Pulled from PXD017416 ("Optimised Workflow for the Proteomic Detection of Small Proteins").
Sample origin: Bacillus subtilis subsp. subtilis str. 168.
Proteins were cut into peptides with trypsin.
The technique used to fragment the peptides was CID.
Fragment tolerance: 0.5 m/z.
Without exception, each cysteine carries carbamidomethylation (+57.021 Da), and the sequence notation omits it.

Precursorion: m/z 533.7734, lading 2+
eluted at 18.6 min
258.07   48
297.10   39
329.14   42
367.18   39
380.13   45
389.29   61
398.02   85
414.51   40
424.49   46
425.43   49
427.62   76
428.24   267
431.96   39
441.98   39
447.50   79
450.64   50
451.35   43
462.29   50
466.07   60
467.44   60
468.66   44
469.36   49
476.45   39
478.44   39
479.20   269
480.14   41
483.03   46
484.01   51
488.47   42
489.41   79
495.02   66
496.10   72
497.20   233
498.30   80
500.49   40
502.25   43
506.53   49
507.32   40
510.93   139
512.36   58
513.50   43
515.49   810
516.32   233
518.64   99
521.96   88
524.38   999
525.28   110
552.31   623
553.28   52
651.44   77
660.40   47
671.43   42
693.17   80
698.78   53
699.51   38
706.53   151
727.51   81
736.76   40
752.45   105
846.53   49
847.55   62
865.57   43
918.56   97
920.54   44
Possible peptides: {"EGQTVYIEK": "99%"}
PTMs: none; Molecular formula: C47H75N11O17; Calculated monoisotopic mass: 1065.5342 Da; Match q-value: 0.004; Protein match: Large ribosomal subunit protein bL21 (rplU, P26908); Neutral mass: 1065.532 Da
Identified fragments:
258.07   48 = ?
297.10   39 = b3-H2O
329.14   42 = ?
367.18   39 = ?
380.13   45 = ?
389.29   61 = y3
398.02   85 = b4-H2O
414.51   40 = ?
424.49   46 = ?
425.43   49 = ?
427.62   76 = ?
428.24   267 = ?
431.96   39 = ?
441.98   39 = ?
447.50   79 = ?
450.64   50 = ?
451.35   43 = ?
462.29   50 = ?
466.07   60 = ?
467.44   60 = ?
468.66   44 = ?
469.36   49 = ?
476.45   39 = ?
478.44   39 = ?
479.20   269 = ?
480.14   41 = ?
483.03   46 = ?
484.01   51 = ?
488.47   42 = ?
489.41   79 = ?
495.02   66 = ?
496.10   72 = ?
497.20   233 = b5-H2O
498.30   80 = ?
500.49   40 = ?
502.25   43 = ?
506.53   49 = ?
507.32   40 = ?
510.93   139 = ?
512.36   58 = ?
513.50   43 = ?
515.49   810 = b5
516.32   233 = b5 isotope
518.64   99 = ?
521.96   88 = ?
524.38   999 = p-H2O 2+
525.28   110 = ?
552.31   623 = y4
553.28   52 = y4 isotope
651.44   77 = y5
660.40   47 = b6-H2O
671.43   42 = ?
693.17   80 = ?
698.78   53 = ?
699.51   38 = ?
706.53   151 = ?
727.51   81 = ?
736.76   40 = ?
752.45   105 = y6
846.53   49 = ?
847.55   62 = ?
865.57   43 = ?
918.56   97 = ?
920.54   44 = ?